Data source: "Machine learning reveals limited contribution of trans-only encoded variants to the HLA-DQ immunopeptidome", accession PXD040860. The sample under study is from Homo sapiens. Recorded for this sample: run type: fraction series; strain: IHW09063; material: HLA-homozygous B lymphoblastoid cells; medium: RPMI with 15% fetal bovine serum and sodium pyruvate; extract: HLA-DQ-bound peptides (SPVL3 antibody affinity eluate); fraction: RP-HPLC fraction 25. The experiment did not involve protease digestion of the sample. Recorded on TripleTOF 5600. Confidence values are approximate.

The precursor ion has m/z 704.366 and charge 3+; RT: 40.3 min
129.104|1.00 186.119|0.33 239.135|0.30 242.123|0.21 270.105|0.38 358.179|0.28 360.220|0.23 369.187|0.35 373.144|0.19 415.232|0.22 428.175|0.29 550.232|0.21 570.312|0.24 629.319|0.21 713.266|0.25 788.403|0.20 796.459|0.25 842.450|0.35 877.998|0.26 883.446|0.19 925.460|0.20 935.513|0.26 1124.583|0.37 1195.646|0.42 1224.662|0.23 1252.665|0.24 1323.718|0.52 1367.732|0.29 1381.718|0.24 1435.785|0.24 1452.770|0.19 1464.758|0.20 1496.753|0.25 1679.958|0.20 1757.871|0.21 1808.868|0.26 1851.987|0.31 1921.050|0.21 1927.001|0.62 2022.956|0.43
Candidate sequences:
#1 SPGDAGEQAIRQILDEAGKVG (90%)
Molecular formula: C88H147N27O33 | Calculated mass: 2110.0655 Da | Bonds covered: 7 of 20 | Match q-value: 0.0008 | Protein's organism: Homo sapiens | Observed mass: 2110.076 Da | Order not fixed by the main ion series: S1-P2, G6-I13, L14-A17, K19-G21
Peaks accounted for: b3+ 242.123; PGD internal 270.105; y4+ 360.220; b5+ 428.175; y8+ 788.403; y16++ 842.450; y17++ 877.998; y18++ 935.513; b13+ 1323.718; b18+ 1808.868; y18-H2O+ 1851.987; y19+ 1927.001